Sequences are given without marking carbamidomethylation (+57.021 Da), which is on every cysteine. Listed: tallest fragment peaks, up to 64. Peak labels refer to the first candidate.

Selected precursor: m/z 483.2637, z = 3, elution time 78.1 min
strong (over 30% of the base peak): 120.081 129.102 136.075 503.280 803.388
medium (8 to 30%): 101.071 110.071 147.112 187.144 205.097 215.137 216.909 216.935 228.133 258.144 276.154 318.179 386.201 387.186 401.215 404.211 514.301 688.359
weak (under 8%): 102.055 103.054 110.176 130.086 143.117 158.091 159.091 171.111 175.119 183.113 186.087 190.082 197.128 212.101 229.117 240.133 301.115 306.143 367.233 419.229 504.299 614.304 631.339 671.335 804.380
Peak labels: 147.112: y1 +K, 276.154: y2 +E, 404.211: y3 +Q, 503.280: y4 +V, 631.339: y5 +Q, 688.359: y6 +G, 803.388: y7 +D, 205.097: b2 +FG, 318.179: b3 +I, 129.102: y1-H2O, 130.086: y1-NH3, 258.144: y2-H2O, 386.201: y3-H2O, 387.186: y3-NH3, 614.304: y5-NH3, 671.335: y6-NH3, 514.301: b5-H2O, 143.117: internal GI-CO, 158.091: internal GQ-CO, 171.111: internal GI, 186.087: internal GQ, 187.144: internal LT-CO, 197.128: internal LT-H2O, 215.137: internal LT, 228.133: internal QV, 229.117: internal LD, 301.115: internal DGQ, 101.071: imm. Q, 102.055: imm. E, 120.081: imm. F
Potential peptides:
- FGILTLDGQVQEK - 99%
Modifications: none
Molecular formula: C65H106N16O21
Calculated monoisotopic mass: 1446.7718 Da
Precursor mass error: -1.8 ppm
Explained intensity: 74%
Cleavages seen: 9 of 12
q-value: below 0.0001
Residues whose order the peaks leave open: F1-G2, L4-L6

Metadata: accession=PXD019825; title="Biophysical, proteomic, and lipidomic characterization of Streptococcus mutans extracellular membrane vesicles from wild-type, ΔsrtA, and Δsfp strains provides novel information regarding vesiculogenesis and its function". The sample analysed here came from Streptococcus mutans serotype C. Sample details: material: cytoplasmic membrane; medium: Terleckyj defined medium; genotype: srtA deletion. Digestion was done with trypsin. The mass spectrometer was Q Exactive HF.